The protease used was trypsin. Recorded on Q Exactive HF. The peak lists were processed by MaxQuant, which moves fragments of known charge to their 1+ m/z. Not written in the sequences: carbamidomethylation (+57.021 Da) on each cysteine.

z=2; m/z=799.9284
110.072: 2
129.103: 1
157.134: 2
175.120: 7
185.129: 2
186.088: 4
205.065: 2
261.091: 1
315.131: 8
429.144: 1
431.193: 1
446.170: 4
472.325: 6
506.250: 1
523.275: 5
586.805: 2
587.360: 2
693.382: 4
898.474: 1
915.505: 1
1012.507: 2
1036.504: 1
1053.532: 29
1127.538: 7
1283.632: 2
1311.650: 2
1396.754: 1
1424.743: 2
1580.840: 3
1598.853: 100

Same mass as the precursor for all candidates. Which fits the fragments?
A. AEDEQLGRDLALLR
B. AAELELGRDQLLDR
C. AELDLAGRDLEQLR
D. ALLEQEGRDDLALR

(D)

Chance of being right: 99%
Annotation: 1598.853: precursor; 175.120: y_1; 1127.538: b_10; 472.325: y_4; 185.129: b_2; 1424.743: b_13; 1283.632: y_11-H2O; 1012.507: b_9; 586.805: y_10^2; 1311.650: b_12; 157.134: a_2; 915.505: y_8; 898.474: y_8-NH3; 1396.754: a_13